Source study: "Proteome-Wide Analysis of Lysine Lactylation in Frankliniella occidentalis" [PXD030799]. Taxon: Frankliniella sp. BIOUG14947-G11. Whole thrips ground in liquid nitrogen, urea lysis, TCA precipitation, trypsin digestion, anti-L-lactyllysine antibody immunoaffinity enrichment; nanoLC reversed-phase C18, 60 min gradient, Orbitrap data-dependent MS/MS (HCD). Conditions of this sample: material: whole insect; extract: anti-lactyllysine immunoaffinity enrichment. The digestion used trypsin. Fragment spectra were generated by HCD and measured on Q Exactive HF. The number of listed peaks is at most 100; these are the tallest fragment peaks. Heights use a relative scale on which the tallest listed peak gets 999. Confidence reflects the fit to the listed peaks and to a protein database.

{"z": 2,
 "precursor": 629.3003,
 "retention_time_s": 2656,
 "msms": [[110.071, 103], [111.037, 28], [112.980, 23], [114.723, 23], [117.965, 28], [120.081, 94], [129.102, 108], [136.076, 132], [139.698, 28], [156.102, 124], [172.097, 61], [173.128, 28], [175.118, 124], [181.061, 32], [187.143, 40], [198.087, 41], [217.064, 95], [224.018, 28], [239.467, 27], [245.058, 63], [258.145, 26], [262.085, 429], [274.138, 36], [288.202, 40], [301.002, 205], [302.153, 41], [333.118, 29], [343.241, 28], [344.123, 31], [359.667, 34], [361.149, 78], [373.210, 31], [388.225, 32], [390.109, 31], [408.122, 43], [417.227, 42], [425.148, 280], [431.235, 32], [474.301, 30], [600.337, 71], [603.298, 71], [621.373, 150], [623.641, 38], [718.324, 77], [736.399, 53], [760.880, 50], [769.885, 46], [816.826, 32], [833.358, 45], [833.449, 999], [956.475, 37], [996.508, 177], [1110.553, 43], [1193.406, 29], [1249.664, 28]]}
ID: M[Oxidation]NYPDFK[Carboxymethyl]LR (prob. 75%)
Precursor neutral mass: 1256.586 Da
Fragment matches: y6+ 833.45; b2+ 262.09; b3+ 425.15; y7+ 996.51; y4+ 621.37; imm Y 136.08; y1+ 175.12; imm F 120.08; b3-CH4SO+ 361.15; b2-NH3+ 245.06; y5+ 736.40; b3-NH3+ 408.12; y8+ 1110.55; y6++ 417.23; b2-CH4SO+ 198.09; y2+ 288.20; y3+ 474.30